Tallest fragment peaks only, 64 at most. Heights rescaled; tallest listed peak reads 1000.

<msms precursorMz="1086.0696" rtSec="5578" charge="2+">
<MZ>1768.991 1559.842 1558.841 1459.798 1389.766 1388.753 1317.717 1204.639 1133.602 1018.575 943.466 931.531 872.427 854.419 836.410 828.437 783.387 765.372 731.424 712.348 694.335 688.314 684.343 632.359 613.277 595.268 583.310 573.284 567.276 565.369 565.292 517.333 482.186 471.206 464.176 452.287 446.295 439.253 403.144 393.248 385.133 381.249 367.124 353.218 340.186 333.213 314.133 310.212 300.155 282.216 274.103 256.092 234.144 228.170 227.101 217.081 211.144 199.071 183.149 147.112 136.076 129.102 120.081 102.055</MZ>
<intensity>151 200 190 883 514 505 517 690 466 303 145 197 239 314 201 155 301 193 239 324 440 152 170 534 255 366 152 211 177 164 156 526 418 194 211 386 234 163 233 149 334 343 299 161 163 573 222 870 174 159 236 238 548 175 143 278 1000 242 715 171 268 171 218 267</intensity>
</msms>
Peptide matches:
1. EGSEPLVAALADSSLVDAIVSK [highly likely, 90%]
Modifications: none
Molecular formula: C94H159N23O35
Matched intensity: 81%
Backbone bonds with an ion: 17 of 21
Measured neutral mass: 2170.125 Da
Fragment assignments: 102.06 a1, 129.10 y1-H2O, 147.11 y1, 183.15 internal-PL-CO, 199.07 internal-SE-H2O, 211.14 internal-PL, 217.08 internal-SE, 227.10 internal-EP, 234.14 y2, 256.09 b3-H2O, 274.10 b3, 300.16 internal-LAD, 310.21 internal-PLV, 314.13 internal-SEP, 333.21 y3, 340.19 internal-EPL, 381.25 internal-PLVA, 385.13 b4-H2O, 403.14 b4, 439.25 internal-EPLV, 446.30 y4, 452.29 internal-PLVAA, 482.19 b5-H2O, 517.33 y5, 565.37 internal-PLVAAL, 595.27 b6-H2O, 613.28 b6, 632.36 y6, 694.34 b7-H2O, 712.35 b7, 731.42 y7, 765.37 b8-H2O, 783.39 b8, 836.41 b9-H2O, 854.42 b9, 931.53 y9, 1018.58 y10, 1133.60 y11, 1204.64 y12, 1317.72 y13, 1388.75 y14, 1389.77 y14 isotope, 1459.80 y15, 1768.99 y18

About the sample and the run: Source species: Drosophila melanogaster. Proteolysis was carried out with trypsin. MS/MS on Q Exactive, fragmentation by HCD.